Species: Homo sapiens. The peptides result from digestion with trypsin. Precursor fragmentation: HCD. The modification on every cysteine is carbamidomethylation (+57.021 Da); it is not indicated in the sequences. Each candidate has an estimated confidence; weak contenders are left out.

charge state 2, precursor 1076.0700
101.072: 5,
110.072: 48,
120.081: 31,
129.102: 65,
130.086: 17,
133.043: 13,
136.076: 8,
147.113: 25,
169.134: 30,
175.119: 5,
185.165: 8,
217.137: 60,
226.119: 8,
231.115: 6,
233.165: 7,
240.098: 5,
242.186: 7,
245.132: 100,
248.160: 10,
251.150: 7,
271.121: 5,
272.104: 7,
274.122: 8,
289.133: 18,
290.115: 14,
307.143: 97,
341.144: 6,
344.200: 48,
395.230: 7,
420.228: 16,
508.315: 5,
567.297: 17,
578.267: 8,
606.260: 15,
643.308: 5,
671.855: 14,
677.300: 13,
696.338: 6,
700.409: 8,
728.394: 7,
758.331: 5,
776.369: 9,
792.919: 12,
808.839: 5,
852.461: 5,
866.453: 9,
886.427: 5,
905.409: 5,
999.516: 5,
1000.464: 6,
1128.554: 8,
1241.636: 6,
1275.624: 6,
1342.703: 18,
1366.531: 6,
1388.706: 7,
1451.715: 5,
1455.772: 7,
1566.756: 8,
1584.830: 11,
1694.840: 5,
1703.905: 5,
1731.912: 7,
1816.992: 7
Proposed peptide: IMVIKDIEREDIEFICK, 0.90
Molecular formula: C95H159N23O29S2; Calculated monoisotopic mass: 2150.1115 Da; Intensity explained: 68%; Source protein: T-complex protein 1 subunit delta (CCT4, P50991); Neutral mass: 2150.125 Da; Order taken from the database: I1-M2, I7-D11
Fragment ions: b2 245.132, y2 307.143, y1-H2O 129.102, a2 217.137, b3 344.200, imm(F) 120.081, y1 147.113, y2-H2O 289.133, b11 1342.703, y1-NH3 130.086, y4 567.297, y3 420.228, y2-NH3 290.115, b11^2+ 671.855, imm(C(cam)) 133.043, b13^2+ 792.919, b13 1584.830, b14^2+ 866.453, int(IC) 274.122, y12 1566.756, b6 700.409, b14 1731.912, int(IK) 242.186, b12^2+ 728.394, int(MV) 231.115, y5 696.338, y13 1694.840, a14 1703.905, y11 1451.715